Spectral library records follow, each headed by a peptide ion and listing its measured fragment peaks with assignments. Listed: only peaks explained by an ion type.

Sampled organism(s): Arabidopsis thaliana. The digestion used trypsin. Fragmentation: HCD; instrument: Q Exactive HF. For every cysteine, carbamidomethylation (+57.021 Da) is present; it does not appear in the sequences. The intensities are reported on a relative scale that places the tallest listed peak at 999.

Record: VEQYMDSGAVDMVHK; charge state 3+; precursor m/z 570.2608
101.071; 126 <imm. Q> / 102.055; 133 <imm. E> / 110.071; 352 <imm. H> / 129.102; 976 <y1-H2O>
130.086; 339 <y1-NH3> / 136.076; 974 <imm. Y> / 147.113; 999 <y1> / 201.124; 612 <a2>
229.117; 345 <b2> / 284.170; 363 <y2> / 357.174; 84 <b3> / 514.281; 98 <y4>
629.305; 322 <y5> / 728.369; 149 <y6> / 731.814; 93 <y13-H2O++> / 856.430; 128 <y8>
1058.491; 132 <y10>
ID confidence: very strong, 99%

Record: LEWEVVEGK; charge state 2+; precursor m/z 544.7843
102.055; 189 <imm. E> / 129.103; 227 <y1-H2O> / 130.087; 154 <y1-NH3> / 147.112; 229 <y1>
159.092; 615 <imm. W> / 204.134; 310 <y2> / 215.139; 999 <a2> / 229.118; 51 <internal EV>
243.134; 481 <b2> / 315.166; 187 <y3-H2O> / 316.129; 227 <internal EW> / 333.177; 255 <y3>
432.246; 285 <y4> / 531.312; 337 <y5> / 642.350; 41 <y6-H2O> / 660.356; 307 <y6>
846.434; 775 <y7> / 975.478; 146 <y8>
ID confidence: very strong, 99%

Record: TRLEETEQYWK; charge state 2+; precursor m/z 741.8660
129.102; 549 <y1-H2O> / 130.086; 245 <y1-NH3> / 136.076; 501 <imm. Y> / 147.113; 579 <y1>
159.092; 999 <imm. W> / 241.129; 79 <b2-NH3> / 258.155; 67 <b2> / 316.166; 89 <y2-NH3>
333.192; 788 <y2> / 350.150; 77 <internal YW> / 496.254; 225 <y3> / 500.279; 54 <b4>
624.302; 166 <y4> / 668.819; 59 <b10++> / 730.376; 58 <b6> / 732.858; 156 <prec-H2O++>
859.421; 280 <b7> / 987.471; 519 <b8> / 1122.538; 339 <a9> / 1150.539; 924 <b9>
1225.588; 52 <y9> / 1308.618; 79 <a10> / 1336.611; 331 <b10>
ID confidence: very strong, 99%

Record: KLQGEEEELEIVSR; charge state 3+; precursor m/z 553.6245
102.055; 396 <imm. E> / 175.119; 194 <y1> / 187.071; 70 <internal GE> / 215.139; 147 <internal EL-CO>
241.081; 93 <internal EE-H2O> / 243.134; 166 <internal EL> / 245.124; 116 <y2-NH3> / 259.092; 97 <internal EE>
262.150; 357 <y2> / 361.219; 751 <y3> / 370.245; 112 <b3> / 474.303; 982 <y4>
556.309; 77 <b5> / 585.331; 103 <y5-H2O> / 603.346; 999 <y5> / 685.355; 162 <b6>
716.434; 311 <y6> / 814.397; 230 <b7> / 845.471; 85 <y7> / 925.425; 72 <b8-H2O>
943.437; 573 <b8> / 1056.525; 140 <b9> / 1185.565; 117 <b10>
ID confidence: very strong, 99%

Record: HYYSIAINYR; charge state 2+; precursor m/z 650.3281
110.072; 960 <imm. H> / 136.076; 666 <imm. Y> / 175.119; 161 <y1> / 250.118; 616 <internal NY-CO>
273.135; 801 <a2> / 278.114; 532 <internal NY> / 301.130; 999 <b2> / 446.184; 294 <b3-H2O>
464.189; 65 <b3> / 636.344; 138 <y5> / 836.472; 243 <y7> / 999.527; 914 <y8>
1162.594; 440 <y9>
ID confidence: very strong, 99%